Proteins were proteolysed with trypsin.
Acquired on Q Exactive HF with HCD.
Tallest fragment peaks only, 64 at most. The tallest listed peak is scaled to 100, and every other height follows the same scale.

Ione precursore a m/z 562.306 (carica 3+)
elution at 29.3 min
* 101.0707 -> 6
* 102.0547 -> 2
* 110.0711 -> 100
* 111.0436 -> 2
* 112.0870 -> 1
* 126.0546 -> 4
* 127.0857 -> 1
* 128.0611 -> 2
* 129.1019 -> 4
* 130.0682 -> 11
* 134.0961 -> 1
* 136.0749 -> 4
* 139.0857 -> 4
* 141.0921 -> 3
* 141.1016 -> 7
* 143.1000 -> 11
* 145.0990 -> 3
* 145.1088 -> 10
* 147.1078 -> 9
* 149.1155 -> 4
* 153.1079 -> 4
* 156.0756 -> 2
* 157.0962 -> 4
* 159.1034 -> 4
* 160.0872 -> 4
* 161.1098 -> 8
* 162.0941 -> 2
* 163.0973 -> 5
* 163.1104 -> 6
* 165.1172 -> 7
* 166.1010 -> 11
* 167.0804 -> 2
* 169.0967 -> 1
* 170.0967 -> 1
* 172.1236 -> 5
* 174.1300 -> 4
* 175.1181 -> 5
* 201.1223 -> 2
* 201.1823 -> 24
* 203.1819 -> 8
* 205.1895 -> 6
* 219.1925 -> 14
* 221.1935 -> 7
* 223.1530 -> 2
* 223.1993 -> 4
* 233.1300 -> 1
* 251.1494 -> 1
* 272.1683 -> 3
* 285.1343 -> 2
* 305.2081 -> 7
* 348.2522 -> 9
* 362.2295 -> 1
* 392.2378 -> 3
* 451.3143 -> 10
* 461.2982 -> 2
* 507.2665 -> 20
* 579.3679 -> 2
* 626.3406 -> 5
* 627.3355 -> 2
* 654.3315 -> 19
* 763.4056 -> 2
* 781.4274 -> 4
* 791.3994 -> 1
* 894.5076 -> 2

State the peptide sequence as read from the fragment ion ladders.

Neutral precursor mass: 1683.896 Da, from m/z 562.306 at charge 3+.

The y series is read from the C-terminus and starts from water plus a proton (19.018):
y1 451.3143: +432.2965 = K(+304.21)
y2 579.3679: +128.0536 = Q
y4 781.4274: +202.0595 = possibly A + M, or D + S (order not shown)
y5 894.5076: +113.0802 = L/I
Difference between MH+ and the last y ion: 790.40 = an open gap

b ladder (N-terminus first), start = proton (1.007):
b1 392.2378: +391.2305 = S with the terminal +304.21
b2 507.2665: +115.0287 = D
b3 654.3315: +147.0650 = F
b4 791.3994: +137.0679 = H

Sequence with mass gaps: [iTRAQ8plex]-SDFHL[202.0595 Da]QK[iTRAQ8plex]. I and L are not distinguished.

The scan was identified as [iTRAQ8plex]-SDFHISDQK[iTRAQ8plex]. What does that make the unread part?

SD weighs 202.059, for the gap of 202.0595.
Its calculated mass is 1683.904 Da, and the precursor gives 1683.896.

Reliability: almost certain
Labelled peaks:
* 101.0707 = imm. Q
* 110.0711 = imm. H
* 305.2081 = tag ion
* 392.2378 = b1
* 451.3143 = y1
* 507.2665 = b2
* 579.3679 = y2
* 626.3406 = a3
* 654.3315 = b3
* 763.4056 = y4-H2O
* 781.4274 = y4
* 791.3994 = b4
* 894.5076 = y5